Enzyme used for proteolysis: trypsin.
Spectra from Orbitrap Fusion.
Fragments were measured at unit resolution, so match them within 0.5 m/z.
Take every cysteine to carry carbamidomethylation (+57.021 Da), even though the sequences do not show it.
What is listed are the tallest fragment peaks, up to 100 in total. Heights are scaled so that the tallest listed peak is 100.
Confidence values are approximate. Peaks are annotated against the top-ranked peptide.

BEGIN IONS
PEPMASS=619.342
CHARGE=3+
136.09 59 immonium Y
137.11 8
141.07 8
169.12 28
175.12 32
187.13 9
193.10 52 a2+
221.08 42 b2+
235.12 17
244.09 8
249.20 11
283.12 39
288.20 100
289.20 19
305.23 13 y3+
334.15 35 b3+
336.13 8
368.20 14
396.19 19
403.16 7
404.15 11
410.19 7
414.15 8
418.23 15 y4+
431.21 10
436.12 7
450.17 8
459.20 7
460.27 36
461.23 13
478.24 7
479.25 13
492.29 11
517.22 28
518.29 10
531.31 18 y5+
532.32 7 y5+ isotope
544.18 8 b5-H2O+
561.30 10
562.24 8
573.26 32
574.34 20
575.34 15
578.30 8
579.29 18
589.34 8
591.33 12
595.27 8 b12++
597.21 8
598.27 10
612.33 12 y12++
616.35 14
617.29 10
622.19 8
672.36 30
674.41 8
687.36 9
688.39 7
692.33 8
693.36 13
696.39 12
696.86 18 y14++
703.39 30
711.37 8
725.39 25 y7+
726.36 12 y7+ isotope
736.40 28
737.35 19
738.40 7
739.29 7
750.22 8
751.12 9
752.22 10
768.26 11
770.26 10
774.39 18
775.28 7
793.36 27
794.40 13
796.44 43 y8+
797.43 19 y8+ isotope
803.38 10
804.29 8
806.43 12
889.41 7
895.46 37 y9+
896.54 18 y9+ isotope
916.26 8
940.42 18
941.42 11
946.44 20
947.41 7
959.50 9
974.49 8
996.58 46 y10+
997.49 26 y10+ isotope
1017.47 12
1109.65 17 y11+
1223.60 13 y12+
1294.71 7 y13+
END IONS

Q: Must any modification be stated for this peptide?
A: None to report.

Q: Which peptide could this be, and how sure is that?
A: GYLMPANLTVAGHLLGTK
Reliability: 99%

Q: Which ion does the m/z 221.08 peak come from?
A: m/z 221.08, ion b2+, the first 2 residues (GY), charge 1+.

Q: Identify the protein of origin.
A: Peptidase U61, LD-carboxypeptidase A (Tery_5012, Q10V00), residues 171 to 188.

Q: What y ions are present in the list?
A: y3, y4, y5, y7, y8, y9, y10, y11, y12, y13 and y14.